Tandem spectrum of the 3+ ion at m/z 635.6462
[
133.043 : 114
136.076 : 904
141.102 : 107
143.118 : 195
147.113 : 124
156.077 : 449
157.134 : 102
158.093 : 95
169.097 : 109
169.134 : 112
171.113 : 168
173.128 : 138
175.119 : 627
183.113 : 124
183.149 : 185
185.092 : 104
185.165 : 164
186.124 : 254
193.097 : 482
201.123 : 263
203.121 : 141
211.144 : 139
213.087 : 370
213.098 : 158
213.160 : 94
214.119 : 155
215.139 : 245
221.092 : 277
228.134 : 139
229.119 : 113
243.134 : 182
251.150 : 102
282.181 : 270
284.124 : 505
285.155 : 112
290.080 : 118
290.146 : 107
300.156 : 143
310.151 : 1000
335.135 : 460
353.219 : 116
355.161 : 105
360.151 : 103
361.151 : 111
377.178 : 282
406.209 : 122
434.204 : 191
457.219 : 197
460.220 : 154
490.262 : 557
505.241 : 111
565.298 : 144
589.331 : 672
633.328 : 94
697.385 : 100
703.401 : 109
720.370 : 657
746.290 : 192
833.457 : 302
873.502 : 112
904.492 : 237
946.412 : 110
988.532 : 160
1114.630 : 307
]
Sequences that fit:
* LEGLGLNVYSIC[Carbamidomethyl]EFPGH, firm
Mass error: +1.5 ppm
Matched intensity: 28%
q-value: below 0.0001
Protein match: Adenine phosphoribosyltransferase (apt, B6EJ41)
Organism: Aliivibrio salmonicida
Neutral mass: 1903.917 Da
Residues the ladder does not order: L1-E2, L4-N7, V8-Y9, S10-I11, C12-E13
What each peak is:
133.043: immonium C(cam)
136.076: immonium Y
156.077: y1
213.098: y2
215.139: a2
228.134: int(GLG)
243.134: b2
285.155: int(GLN)
300.156: b3
310.151: y3
361.151: int(SIC[Carbamidomethyl])
457.219: y4
697.385: b7
746.290: y6
946.412: y8

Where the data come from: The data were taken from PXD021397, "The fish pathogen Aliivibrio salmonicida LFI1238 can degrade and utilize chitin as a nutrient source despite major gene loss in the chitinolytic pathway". The sample derives from Aliivibrio salmonicida LFI1238. Sample conditions: strain: LFI1238; medium: minimal medium with 1% beta-chitin as sole carbon source; time: mid-exponential phase. Proteolysis was carried out with trypsin. The instrument in this experiment was Q Exactive; ions were fragmented by HCD.